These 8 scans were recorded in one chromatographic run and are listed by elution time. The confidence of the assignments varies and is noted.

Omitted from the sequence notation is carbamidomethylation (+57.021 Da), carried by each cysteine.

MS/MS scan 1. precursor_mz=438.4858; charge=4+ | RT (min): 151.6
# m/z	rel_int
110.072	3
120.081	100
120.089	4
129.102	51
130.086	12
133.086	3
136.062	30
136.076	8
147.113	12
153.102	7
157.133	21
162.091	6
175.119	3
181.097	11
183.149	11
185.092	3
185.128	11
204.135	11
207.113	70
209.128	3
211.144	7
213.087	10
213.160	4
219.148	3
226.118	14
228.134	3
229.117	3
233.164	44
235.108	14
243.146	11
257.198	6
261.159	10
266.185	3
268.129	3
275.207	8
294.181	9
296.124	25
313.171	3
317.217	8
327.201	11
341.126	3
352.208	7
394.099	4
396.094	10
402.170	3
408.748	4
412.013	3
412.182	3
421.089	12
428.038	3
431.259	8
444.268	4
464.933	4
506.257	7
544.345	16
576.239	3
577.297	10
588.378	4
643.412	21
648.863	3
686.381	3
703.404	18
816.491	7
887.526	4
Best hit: LFPDT(ph)PLALDANKKK
Estimated probability: 99%
Next best: n/a
Modifications: phosphorylation on T5
Calculated monoisotopic mass: 1749.9066 Da
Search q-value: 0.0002
Order taken from the database: L1-F2, P3-L7, A11-K13
Labelled peaks: Imm-F (120.081) | y(1)-H2O (129.102) | y(1)-NH3 (130.086) | y(1) (147.113) | a(2) (233.164) | b(2)-H2O (243.146) | y(2)-H2O (257.198) | b(2) (261.159) | y(2) (275.207) | y(6)++ (352.208) | int PDT(ph) (394.099) | y(7)++ (408.748) | y(8)++ (444.268) | y(5) (588.378) | y(6)-NH3 (686.381) | y(6) (703.404) | y(7) (816.491) | y(8) (887.526)
Likely interfering peptide: SFVLNLGK [z=2] - y(2) (204.135) | b(2) (235.108) | y(3) (317.217) | y(4) (431.259) | y(5) (544.345) | y(6) (643.412)

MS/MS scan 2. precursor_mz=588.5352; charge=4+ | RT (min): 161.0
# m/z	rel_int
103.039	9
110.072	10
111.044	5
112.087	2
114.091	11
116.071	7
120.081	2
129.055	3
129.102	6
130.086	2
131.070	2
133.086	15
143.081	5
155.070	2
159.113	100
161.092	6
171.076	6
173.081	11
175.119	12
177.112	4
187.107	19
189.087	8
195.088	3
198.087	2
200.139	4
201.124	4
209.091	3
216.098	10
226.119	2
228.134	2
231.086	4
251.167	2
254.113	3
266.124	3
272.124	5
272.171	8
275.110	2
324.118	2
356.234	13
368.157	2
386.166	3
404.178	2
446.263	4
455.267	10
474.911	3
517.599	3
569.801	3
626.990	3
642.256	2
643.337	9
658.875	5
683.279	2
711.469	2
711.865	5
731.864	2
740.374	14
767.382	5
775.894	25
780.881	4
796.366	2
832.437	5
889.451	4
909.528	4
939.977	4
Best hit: SVSTTNIAGHFNDES(ph)PLGLRR
Estimated probability: 99%
Next best: n/a
Modifications: phosphorylation on S15
Calculated monoisotopic mass: 2350.1067 Da
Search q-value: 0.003
Order taken from the database: S1-V2, S3-S15, P16-L17, G18-R20
Labelled peaks: Imm-H (110.072) | Imm-R-NH3 (112.087) | Imm-F (120.081) | a(2) (159.113) | int ST-CO (161.092) | int ST-H2O (171.076) | y(1) (175.119) | b(2) (187.107) | int ST (189.087) | int GH (195.088) | int TN-H2O (198.087) | int NI-CO (200.139) | int TN (216.098) | int NI (228.134) | y(4)++ (251.167) | int AGH (266.124) | y(6)++ (356.234) | int STTN (404.178) | y(8)-H3PO4++ (455.267) | y(10)-H3PO4++ (569.801) | y(11)-H3PO4++ (643.337) | y(6) (711.469) | y(12)-H3PO4++ (711.865) | y(13)-H3PO4++ (740.374) | y(14)-H3PO4++ (775.894) | y(15)-H3PO4++ (832.437) | y(16)-H3PO4++ (889.451) | y(8)-H3PO4 (909.528) | y(17)-H3PO4++ (939.977)

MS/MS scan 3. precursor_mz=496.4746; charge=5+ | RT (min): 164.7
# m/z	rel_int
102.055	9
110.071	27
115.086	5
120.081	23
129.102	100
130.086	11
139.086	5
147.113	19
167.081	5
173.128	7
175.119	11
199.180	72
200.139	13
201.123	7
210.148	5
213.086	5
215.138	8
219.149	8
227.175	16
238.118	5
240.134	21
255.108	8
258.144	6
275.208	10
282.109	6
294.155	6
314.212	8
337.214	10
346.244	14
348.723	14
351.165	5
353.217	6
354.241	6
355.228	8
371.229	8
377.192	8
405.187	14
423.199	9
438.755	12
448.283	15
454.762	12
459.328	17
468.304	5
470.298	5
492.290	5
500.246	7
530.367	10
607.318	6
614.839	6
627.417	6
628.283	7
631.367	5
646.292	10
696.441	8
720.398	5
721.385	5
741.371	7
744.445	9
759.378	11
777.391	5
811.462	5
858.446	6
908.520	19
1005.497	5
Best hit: LIEGVHPGSLVEKLPDS(ph)PALAKK
Estimated probability: 90%
Next best: n/a
Modifications: phosphorylation on S17
Calculated monoisotopic mass: 2477.3295 Da
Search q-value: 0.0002
Order taken from the database: E3-S17
Labelled peaks: Imm-E (102.055) | Imm-H (110.071) | y(1)-H2O (129.102) | y(1)-NH3 (130.086) | y(1) (147.113) | a(2) (199.180) | b(2) (227.175) | int GSL-H2O (240.134) | int GSL (258.144) | y(2) (275.208) | int GVH (294.155) | y(6)++ (314.212) | y(3) (346.244) | y(7)-H3PO4++ (348.723) | int PALA (353.217) | int EKL (371.229) | int EGVH (423.199) | y(9)-H3PO4++ (454.762) | y(4) (459.328) | int LVEK (470.298) | y(5) (530.367) | y(6) (627.417) | y(7)-H3PO4 (696.441) | y(7)-NH3 (777.391) | y(8)-H3PO4 (811.462) | y(16)-NH3++ (858.446) | y(9)-H3PO4 (908.520)

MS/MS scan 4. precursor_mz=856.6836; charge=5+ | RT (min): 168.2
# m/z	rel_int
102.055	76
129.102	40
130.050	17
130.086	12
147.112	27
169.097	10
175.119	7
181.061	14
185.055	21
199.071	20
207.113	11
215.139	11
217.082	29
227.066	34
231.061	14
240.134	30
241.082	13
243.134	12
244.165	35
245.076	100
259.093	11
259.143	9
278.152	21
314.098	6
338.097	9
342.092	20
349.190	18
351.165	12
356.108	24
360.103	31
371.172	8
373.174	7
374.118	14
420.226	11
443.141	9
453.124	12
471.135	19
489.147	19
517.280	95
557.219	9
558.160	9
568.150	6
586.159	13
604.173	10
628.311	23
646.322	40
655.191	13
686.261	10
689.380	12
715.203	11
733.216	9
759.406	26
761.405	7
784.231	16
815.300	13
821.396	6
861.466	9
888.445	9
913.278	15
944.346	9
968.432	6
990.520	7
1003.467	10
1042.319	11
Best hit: KEDS(ph)DEEEDDDS(ph)EEDEEDDEDEDEDEDEIEPAAMK
Estimated probability: 90%
Next best: n/a
Modifications: phosphorylation on S4 and phosphorylation on S12
Calculated monoisotopic mass: 4278.3684 Da
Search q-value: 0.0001
Order taken from the database: K1-D3, S4-D5, D9-E26
Labelled peaks: Imm-E (102.055) | y(1)-H2O (129.102) | y(1)-NH3 (130.086) | y(1) (147.112) | b(2)-H2O (240.134) | y(5)++ (259.143) | y(2) (278.152) | int EDD-H2O (342.092) | y(3) (349.190) | int DEE-H2O (356.108) | int EDD (360.103) | int PAAM (371.172) | b(3) (373.174) | int DEE (374.118) | y(4) (420.226) | int EEDD (489.147) | y(5) (517.280) | b(5)-H3PO4 (557.219) | y(6)-H2O (628.311) | y(6) (646.322) | b(5) (655.191) | b(6)-H3PO4 (686.261) | y(7) (759.406) | b(6) (784.231) | b(7)-H3PO4 (815.300) | y(8) (888.445) | b(7) (913.278) | b(8)-H3PO4 (944.346) | y(9) (1003.467) | b(8) (1042.319)

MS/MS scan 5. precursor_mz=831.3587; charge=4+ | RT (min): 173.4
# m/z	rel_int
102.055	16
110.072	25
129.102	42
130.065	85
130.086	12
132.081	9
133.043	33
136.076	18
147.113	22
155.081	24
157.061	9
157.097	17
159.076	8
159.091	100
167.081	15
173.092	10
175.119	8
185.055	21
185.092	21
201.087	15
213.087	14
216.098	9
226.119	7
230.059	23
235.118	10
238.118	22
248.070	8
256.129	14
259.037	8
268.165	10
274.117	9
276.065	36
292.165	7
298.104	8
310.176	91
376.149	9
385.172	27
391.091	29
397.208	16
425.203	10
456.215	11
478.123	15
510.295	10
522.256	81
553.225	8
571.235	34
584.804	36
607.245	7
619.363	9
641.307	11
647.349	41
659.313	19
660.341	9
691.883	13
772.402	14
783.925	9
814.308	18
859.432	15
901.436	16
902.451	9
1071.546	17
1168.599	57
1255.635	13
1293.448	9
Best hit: CDDSPRT(ph)PSNTPSAEADWSPGLELHPDYK
Estimated probability: 70%
Next best: CDDS(ph)PRTPSNTPSAEADWSPGLELHPDYK 10%; CDDSPRTPSNT(ph)PSAEADWSPGLELHPDYK 10%; CDDSPRTPS(ph)NTPSAEADWSPGLELHPDYK 10%
Labelled peaks for the first candidate: Imm-E (102.055) | Imm-H (110.072) | y(1)-H2O (129.102) | y(1)-NH3 (130.086) | a(1) (133.043) | Imm-Y (136.076) | y(1) (147.113) | int PG (155.081) | int SP-CO (157.097) | int SA (159.076) | Imm-W (159.091) | int SP-H2O (167.081) | int AE-CO (173.092) | int SP (185.092) | int AE (201.087) | int PD (213.087) | int NT (216.098) | int HP (235.118) | int PSA-H2O (238.118) | a(2) (248.070) | int PSA (256.129) | int PGL (268.165) | int WS (274.117) | b(2) (276.065) | y(2)-H2O (292.165) | y(2) (310.176) | int PDY (376.149) | int PSAE (385.172) | b(3) (391.091) | int PGLE (397.208) | y(3) (425.203) | b(4) (478.123) | int PGLEL (510.295) | y(4) (522.256) | int PSAEAD (571.235) | y(10)++ (584.804) | b(11)-H3PO4++ (607.245) | y(5)-H2O (641.307) | int PGLELH (647.349) | y(5) (659.313) | y(6) (772.402) | b(7)-H3PO4 (814.308) | y(7) (901.436) | y(9) (1071.546) | y(10) (1168.599) | y(11) (1255.635) | b(11)-H2O (1293.448)

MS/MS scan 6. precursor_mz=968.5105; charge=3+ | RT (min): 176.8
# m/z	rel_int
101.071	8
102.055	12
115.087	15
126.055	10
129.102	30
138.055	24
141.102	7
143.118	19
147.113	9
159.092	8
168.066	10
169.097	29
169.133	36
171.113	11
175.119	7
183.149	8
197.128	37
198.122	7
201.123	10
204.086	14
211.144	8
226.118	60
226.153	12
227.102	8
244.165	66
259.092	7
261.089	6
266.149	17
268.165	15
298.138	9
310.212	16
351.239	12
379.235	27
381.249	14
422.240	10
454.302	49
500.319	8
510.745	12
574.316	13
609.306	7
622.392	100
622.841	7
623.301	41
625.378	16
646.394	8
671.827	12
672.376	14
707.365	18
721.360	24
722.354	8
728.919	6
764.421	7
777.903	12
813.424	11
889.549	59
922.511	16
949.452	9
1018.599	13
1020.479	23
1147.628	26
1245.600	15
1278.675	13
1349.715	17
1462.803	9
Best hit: AVTKRS(ph)PEAPQPVIAMEEPAVPAPLPK
Estimated probability: 85%
Next best: AVT(ph)KRSPEAPQPVIAMEEPAVPAPLPK 10%
Modifications: phosphorylation on S6
Calculated monoisotopic mass: 2902.5028 Da
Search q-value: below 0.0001
Order taken from the database: A1-V2, T3-E8, P10-Q11, P19-V21, P22-A23, P24-L25
Labelled peaks for the first candidate: Imm-Q (101.071) | Imm-E (102.055) | y(1)-H2O (129.102) | int AP-CO (141.102) | a(2) (143.118) | y(1) (147.113) | int AP (169.097) | int PV-CO (169.133) | b(2) (171.113) | int PL-CO (183.149) | int PV (197.128) | int PQ-CO (198.122) | int VT (201.123) | int PL (211.144) | int PQ (226.118) | y(2)-H2O (226.153) | int PE (227.102) | y(2) (244.165) | int EE (259.092) | int ME (261.089) | int PAP (266.149) | int PAV (268.165) | int PEA (298.138) | int PVI (310.212) | int PAPL (379.235) | int PVIA (381.249) | int PQPV (422.240) | y(4) (454.302) | b(9)++ (510.745) | y(11)++ (574.316) | y(6) (622.392) | b(12)-H3PO4++ (622.841) | b(11)++ (623.301) | b(6)-H3PO4 (625.378) | b(12)++ (671.827) | b(13)-H3PO4++ (672.376) | b(13)++ (721.360) | b(14)-H3PO4++ (728.919) | b(14)++ (777.903) | b(15)++ (813.424) | y(9) (889.549) | b(9)-H3PO4 (922.511) | b(8) (949.452) | y(10) (1018.599) | b(9) (1020.479) | y(11) (1147.628) | b(11) (1245.600) | y(12) (1278.675) | y(13) (1349.715) | y(14) (1462.803)

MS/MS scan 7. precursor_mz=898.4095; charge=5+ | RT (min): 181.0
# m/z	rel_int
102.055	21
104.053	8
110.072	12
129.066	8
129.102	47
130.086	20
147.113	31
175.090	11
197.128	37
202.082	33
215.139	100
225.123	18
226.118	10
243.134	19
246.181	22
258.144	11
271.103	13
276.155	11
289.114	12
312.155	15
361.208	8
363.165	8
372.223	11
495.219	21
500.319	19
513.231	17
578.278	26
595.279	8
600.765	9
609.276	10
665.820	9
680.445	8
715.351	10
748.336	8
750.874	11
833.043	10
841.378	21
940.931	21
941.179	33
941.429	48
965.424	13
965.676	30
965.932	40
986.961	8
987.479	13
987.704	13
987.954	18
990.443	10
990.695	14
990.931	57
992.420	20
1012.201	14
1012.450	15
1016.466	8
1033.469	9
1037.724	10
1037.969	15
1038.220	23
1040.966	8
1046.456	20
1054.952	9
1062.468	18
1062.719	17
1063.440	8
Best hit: ELSNSVSTYRPFGLGSES(ph)PYKQPSDGMERPSSLMDSSQEK
Estimated probability: 20%
Next best: ELS(ph)NSVSTYRPFGLGSESPYKQPSDGMERPSSLMDSSQEK 10%; ELSNS(ph)VSTYRPFGLGSESPYKQPSDGMERPSSLMDSSQEK 5%; ELSNSVSTY(ph)RPFGLGSESPYKQPSDGMERPSSLMDSSQEK 5%
Labelled peaks for the first candidate: a(1) (102.055) | Imm-M (104.053) | y(1)-H2O (129.102) | y(1)-NH3 (130.086) | y(1) (147.113) | a(2) (215.139) | b(2)-H2O (225.123) | b(2) (243.134) | y(2)-H2O (258.144) | int SNS-H2O (271.103) | y(2) (276.155) | int SNS (289.114) | b(3)-H2O (312.155) | b(5)-H2O (513.231) | y(5) (578.278) | y(22)+++ (833.043) | y(15)++ (841.378) | y(18)++ (990.931) | y(19)-NH3++ (1046.456) | y(19)++ (1054.952)

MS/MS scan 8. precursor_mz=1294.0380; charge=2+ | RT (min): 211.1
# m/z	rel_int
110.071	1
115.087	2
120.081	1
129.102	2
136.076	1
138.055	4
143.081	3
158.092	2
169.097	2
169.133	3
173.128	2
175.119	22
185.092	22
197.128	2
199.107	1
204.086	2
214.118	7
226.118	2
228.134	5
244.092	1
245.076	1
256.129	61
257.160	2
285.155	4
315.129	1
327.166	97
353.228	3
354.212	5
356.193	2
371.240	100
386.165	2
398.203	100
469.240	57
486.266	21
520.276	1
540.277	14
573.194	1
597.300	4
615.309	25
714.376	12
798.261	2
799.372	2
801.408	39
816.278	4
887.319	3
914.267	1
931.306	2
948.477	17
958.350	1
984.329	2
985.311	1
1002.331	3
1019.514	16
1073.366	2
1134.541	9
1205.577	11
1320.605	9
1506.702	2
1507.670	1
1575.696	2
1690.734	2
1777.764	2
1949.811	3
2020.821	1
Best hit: (ac)-AAAAAAAGDSDS(ph)WDADAFSVEDPVR
Estimated probability: 90%
Next best: (ac)-AAAAAAAGDS(ph)DSWDADAFSVEDPVR 10%
Modifications: acetylation on the N-terminus and phosphorylation on S12
Calculated monoisotopic mass: 2586.0548 Da
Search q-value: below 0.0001
Order taken from the database: A1-A2, D9-W13, P23-V24
Labelled peaks for the first candidate: int AA-CO (115.087) | Imm-F (120.081) | int AA (143.081) | y(1)-NH3 (158.092) | int PV-CO (169.133) | y(1) (175.119) | b(2) (185.092) | int PV (197.128) | int AAA (214.118) | a(3) (228.134) | int AGD (244.092) | int ED (245.076) | b(3) (256.129) | y(2)-NH3 (257.160) | int AAAA (285.155) | int AAGD (315.129) | b(4) (327.166) | y(3)-H2O (353.228) | y(3)-NH3 (354.212) | y(3) (371.240) | b(5) (398.203) | b(6) (469.240) | y(4) (486.266) | b(7) (540.277) | b(8) (597.300) | y(5) (615.309) | y(6) (714.376) | y(7) (801.408) | y(8) (948.477) | y(9) (1019.514) | y(10) (1134.541) | y(11) (1205.577) | y(12) (1320.605) | y(14)-H3PO4 (1575.696) | y(15)-H3PO4 (1690.734) | y(16)-H3PO4 (1777.764) | y(18)-H3PO4 (1949.811)

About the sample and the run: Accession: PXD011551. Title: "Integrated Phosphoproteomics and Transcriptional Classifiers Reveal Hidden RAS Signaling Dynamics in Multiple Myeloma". The sample material stems from Homo sapiens. The sample: health: multiple myeloma; strain: AMO-1; extract: phosphopeptide enrichment (Fe3+-IMAC). Enzymatic digestion was performed using trypsin. Recorded with HCD fragmentation (instrument: Q Exactive Plus).